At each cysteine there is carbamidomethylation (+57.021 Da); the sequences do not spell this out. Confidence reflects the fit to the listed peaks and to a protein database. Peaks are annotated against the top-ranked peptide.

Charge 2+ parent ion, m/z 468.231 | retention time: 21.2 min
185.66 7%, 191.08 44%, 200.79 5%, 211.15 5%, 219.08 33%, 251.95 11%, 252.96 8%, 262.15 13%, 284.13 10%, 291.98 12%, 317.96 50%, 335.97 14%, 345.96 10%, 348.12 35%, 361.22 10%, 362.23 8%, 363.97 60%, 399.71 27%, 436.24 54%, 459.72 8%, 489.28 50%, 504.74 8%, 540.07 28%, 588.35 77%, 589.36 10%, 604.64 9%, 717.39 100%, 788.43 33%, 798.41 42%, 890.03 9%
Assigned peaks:
y2 +SR 262.15
y3 +V 361.22
y4 +Q 489.28
y5 +V 588.35
y6 +E 717.39
y7 +A 788.43
b2 +M(+15.99)A 219.08
b3 +E 348.12
b3-64 284.13
a2 191.08
parent-64^2+ 436.24
parent-17^2+ 459.72
Sequences that fit:
1. M(+15.99)AEVQVSR, probability 90%
Chemical formula: C37H66N12O14S; Theoretical neutral mass: 934.4542 Da; Matched intensity: 59%; Bonds covered: 6 of 7; Source protein: Teneurin-3 (TENM3, Q9P273); Neutral mass: 934.447 Da; Order taken from the database: S7-R8

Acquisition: The origin of the sample is Homo sapiens. Recorded for this sample: material: exosomes (extracellular vesicles) from AML blasts; clinical group: acute myeloid leukemia; method: LC-MS/MS, Q Exactive. The protease here was trypsin. Tandem mass spectra were obtained by HCD.